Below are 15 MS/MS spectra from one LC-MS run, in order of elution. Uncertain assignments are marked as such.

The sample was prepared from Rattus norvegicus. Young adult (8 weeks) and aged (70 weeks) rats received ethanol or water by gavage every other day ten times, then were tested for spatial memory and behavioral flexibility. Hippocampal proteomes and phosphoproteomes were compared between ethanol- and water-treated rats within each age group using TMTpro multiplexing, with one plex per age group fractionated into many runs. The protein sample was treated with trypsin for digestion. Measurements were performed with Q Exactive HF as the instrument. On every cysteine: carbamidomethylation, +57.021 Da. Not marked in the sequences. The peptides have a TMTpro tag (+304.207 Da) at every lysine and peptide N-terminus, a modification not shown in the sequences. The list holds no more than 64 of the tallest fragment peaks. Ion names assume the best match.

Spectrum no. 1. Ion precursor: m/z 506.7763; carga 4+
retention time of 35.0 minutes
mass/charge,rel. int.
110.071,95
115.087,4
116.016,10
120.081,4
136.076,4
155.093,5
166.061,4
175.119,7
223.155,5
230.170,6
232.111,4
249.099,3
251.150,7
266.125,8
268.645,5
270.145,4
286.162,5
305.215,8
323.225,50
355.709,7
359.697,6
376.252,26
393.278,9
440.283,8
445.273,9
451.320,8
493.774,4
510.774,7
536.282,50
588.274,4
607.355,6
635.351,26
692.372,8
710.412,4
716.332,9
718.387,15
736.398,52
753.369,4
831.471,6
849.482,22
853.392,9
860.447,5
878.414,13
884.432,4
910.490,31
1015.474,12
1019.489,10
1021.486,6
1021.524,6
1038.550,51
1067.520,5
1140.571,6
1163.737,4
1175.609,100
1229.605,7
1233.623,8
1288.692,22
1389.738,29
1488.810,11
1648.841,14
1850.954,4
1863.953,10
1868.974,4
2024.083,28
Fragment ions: y1 (175.119); tag ion (305.215); b1 (376.252); b2 (536.282); y13-NH3(2+) (736.398); b5-H2O (831.471); b5 (849.482); y10 (1175.609); y13 (1488.810); y14 (1648.841); prec (2024.083)
Leading candidate: ACLISRISCERAGAR, probability 50%; alternatively ACLSIRISCERAGAR, probability 10%; alternatively something else, probability 40%
Two adjacent residues could be the other way round.

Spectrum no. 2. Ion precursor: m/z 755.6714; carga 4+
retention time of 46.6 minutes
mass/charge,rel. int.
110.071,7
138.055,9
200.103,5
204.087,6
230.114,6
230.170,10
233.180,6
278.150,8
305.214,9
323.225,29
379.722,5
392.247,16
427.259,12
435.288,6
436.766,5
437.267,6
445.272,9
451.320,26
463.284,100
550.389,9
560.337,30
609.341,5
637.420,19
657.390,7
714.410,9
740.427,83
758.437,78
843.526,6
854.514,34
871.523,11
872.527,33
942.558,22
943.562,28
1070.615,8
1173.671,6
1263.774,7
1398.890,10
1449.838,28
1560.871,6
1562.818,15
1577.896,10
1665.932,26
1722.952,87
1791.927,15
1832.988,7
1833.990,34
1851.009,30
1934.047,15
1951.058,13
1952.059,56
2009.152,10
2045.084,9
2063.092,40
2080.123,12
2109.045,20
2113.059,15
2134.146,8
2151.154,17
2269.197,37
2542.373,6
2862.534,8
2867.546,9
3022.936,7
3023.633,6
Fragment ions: no assignments
Leading candidate: unassigned

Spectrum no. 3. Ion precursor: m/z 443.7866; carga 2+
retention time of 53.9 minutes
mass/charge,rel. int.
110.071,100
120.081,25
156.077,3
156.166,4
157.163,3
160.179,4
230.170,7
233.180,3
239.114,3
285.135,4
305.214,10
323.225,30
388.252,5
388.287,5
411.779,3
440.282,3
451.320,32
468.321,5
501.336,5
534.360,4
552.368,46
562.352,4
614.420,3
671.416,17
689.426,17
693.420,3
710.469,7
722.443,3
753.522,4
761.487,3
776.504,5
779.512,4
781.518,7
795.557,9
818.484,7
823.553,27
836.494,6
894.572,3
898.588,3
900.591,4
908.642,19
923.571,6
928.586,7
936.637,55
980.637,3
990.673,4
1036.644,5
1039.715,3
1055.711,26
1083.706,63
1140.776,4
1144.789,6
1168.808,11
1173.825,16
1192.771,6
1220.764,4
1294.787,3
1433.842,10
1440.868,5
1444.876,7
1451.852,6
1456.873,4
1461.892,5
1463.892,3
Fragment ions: no assignments
Leading candidate: not identified

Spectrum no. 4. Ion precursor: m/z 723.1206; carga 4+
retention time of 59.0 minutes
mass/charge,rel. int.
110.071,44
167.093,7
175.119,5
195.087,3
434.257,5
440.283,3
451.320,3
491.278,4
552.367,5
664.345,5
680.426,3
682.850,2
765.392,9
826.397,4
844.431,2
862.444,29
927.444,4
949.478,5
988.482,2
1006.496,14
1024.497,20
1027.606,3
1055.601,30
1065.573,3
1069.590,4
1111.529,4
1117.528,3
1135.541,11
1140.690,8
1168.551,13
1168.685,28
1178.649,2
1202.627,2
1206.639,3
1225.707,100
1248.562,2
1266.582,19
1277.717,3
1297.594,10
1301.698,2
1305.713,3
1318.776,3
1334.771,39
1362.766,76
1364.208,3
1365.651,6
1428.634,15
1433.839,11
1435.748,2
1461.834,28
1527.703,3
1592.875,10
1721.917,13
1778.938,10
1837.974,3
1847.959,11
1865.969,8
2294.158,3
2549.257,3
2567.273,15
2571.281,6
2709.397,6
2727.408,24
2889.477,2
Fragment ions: no assignments
Leading candidate: no reliable match

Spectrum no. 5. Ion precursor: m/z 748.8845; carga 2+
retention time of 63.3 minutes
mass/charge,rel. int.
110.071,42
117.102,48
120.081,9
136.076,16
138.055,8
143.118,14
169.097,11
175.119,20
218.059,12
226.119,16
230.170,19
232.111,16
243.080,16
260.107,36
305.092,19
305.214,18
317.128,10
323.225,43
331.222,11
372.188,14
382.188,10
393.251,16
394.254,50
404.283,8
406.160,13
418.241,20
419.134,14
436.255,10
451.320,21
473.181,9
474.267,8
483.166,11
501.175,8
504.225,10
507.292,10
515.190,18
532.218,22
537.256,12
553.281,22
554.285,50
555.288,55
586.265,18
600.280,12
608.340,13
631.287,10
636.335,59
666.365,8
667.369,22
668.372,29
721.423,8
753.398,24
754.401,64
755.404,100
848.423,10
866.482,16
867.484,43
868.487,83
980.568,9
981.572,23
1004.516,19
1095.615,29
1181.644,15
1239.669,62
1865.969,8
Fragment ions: no assignments
Leading candidate: none found

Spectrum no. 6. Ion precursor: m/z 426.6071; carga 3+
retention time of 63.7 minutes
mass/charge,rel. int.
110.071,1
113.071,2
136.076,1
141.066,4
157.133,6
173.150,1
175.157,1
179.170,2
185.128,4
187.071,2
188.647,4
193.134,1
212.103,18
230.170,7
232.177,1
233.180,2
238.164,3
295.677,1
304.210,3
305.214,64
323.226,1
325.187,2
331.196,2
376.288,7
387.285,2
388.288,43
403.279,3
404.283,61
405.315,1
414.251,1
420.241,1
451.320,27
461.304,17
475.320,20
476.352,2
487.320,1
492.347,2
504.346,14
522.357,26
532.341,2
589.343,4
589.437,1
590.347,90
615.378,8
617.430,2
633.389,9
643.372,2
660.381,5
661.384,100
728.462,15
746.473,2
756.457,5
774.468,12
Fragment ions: tag ion (305.214); a1 (376.288); b1 (404.283); y1 (451.320); b2 (475.320)
Leading candidate: VAPSAPK, probability 15%; alternatively SPPGLAK, probability 15%; alternatively something else, probability 70%
The fragments do not clearly separate these candidates.

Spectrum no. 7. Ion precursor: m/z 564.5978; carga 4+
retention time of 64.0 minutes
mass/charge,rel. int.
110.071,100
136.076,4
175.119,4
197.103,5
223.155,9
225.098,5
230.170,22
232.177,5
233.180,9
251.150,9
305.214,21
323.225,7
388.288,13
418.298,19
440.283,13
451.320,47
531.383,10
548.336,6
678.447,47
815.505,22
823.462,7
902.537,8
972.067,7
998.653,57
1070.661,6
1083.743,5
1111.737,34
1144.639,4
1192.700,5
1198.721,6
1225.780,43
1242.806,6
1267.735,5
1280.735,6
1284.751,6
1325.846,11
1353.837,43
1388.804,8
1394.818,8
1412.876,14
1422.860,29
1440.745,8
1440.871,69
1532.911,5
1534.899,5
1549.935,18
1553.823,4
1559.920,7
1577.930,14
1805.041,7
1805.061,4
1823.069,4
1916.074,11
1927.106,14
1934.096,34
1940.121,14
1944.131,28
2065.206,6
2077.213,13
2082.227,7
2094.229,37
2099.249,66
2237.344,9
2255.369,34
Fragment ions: no assignments
Leading candidate: not identified

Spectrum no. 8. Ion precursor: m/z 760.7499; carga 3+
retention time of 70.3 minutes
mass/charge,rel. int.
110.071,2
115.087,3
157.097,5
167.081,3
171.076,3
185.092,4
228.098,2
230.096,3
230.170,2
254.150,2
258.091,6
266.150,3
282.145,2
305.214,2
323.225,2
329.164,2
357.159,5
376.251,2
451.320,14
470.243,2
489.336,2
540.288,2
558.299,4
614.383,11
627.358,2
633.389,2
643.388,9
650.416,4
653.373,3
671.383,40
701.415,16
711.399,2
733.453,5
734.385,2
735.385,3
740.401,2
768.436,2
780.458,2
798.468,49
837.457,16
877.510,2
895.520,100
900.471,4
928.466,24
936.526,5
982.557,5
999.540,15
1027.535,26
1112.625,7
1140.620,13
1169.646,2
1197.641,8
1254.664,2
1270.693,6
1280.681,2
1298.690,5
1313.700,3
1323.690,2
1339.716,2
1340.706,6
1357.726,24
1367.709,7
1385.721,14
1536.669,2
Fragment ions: y1 (451.320); y4-H2O (701.415); y8 (1197.641); y9-H2O (1280.681); y9 (1298.690); y10-H2O (1367.709); y10 (1385.721)
Leading candidate: CAVLFSTSFMLGPNK, probability 25%; alternatively something else, probability 75%

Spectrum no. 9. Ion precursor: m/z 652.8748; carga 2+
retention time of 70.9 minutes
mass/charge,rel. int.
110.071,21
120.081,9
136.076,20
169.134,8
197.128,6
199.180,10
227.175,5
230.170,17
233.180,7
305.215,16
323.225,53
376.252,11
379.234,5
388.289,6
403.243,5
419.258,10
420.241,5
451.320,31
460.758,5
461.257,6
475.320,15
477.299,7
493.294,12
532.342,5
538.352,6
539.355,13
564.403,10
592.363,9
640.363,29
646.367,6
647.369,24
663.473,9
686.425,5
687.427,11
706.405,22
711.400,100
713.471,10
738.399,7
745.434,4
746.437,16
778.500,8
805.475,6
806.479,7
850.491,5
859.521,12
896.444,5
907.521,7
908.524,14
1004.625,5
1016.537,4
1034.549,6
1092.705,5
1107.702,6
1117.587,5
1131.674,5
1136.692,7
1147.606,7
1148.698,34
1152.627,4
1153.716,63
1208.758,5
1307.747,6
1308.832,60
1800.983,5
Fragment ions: no assignments
Leading candidate: none found

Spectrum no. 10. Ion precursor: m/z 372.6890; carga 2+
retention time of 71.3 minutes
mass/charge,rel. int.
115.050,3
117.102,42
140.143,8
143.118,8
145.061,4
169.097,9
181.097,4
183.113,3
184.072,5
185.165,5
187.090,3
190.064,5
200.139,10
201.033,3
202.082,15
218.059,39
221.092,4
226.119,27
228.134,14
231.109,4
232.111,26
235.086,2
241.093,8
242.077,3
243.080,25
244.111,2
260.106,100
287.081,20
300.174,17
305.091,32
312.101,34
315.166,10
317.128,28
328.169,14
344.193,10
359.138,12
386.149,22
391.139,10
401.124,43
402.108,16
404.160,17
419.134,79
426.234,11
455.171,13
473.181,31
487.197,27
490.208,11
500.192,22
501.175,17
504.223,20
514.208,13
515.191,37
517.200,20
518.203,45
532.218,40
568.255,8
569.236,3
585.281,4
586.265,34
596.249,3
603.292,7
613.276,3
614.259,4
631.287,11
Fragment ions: no assignments
Leading candidate: no peptide assigned

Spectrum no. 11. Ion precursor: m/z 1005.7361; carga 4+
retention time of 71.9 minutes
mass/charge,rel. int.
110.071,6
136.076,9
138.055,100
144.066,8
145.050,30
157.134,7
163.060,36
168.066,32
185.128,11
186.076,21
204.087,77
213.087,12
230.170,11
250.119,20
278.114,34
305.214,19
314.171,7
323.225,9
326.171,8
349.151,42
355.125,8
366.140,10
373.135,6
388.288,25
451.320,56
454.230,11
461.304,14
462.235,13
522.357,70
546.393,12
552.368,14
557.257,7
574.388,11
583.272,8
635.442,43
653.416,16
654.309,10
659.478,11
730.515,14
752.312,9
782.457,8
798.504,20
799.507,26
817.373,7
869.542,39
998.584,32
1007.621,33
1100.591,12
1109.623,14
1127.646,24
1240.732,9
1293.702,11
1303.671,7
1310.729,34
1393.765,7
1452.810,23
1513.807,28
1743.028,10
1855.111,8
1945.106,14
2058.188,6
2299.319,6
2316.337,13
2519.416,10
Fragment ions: no assignments
Leading candidate: no confident match

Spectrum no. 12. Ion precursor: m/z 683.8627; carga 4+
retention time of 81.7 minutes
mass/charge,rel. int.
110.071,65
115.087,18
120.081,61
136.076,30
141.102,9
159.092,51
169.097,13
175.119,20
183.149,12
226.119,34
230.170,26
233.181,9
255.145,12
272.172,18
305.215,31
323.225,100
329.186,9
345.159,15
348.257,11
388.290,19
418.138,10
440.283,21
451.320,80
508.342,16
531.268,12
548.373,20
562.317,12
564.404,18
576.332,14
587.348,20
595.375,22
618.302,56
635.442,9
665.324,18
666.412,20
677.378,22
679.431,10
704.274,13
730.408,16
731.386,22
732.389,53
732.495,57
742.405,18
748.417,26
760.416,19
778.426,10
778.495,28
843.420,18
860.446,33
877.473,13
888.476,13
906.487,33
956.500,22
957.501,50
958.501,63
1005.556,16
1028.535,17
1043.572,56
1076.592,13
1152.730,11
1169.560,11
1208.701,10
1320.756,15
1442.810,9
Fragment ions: no assignments
Leading candidate: none found

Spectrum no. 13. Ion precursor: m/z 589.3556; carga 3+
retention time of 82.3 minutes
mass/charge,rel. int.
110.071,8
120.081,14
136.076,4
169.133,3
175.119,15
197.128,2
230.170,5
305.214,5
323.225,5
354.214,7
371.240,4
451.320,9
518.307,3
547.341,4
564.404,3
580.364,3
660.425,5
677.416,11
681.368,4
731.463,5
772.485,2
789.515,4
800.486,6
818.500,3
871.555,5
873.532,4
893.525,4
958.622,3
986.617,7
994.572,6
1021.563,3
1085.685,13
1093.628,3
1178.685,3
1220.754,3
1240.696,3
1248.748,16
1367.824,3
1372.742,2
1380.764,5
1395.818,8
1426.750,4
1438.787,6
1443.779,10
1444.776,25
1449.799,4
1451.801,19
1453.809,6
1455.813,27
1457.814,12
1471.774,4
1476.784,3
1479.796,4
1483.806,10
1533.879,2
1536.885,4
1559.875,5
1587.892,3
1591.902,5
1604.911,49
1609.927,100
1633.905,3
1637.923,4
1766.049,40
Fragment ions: tag ion (305.214); y1 (451.320); y7(2+) (518.307); b2 (547.341); y2 (580.364); b3 (660.425); y3 (677.416); b4 (731.463); b5-H2O (800.486); b5 (818.500); prec (1766.049)
Leading candidate: ELLASVTAPEK, probability 80%; alternatively something else, probability 20%

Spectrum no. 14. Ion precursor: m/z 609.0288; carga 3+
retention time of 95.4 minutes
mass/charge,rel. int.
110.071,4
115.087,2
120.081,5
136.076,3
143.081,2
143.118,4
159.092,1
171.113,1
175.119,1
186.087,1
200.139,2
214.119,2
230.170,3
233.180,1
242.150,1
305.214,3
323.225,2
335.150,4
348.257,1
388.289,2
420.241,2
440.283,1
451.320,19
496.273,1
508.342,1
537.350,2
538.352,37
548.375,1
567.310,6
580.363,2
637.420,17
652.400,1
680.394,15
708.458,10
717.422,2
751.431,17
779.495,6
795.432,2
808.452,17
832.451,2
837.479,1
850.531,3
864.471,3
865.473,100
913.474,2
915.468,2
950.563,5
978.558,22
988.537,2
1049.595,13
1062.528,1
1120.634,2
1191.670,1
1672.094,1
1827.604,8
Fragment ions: Imm-F (120.081); tag ion (305.214); y1 (451.320); b2 (567.310); a3 (652.400); b3 (680.394); b4 (808.452)
Leading candidate: FDLQDLPLQK, probability 45%; alternatively something else, probability 55%

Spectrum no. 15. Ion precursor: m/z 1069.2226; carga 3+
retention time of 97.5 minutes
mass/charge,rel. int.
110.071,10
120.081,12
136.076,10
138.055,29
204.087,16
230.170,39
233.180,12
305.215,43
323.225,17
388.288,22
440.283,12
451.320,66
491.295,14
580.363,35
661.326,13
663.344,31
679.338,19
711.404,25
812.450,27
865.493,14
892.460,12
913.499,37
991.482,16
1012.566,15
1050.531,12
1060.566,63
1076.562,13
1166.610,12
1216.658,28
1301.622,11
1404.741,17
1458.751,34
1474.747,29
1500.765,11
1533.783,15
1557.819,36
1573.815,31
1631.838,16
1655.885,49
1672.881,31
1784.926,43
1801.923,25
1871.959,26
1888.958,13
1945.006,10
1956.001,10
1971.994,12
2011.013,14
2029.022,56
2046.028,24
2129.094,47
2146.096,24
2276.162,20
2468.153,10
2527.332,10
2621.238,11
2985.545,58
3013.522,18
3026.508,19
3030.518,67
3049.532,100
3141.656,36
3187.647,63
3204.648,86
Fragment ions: no assignments
Leading candidate: none found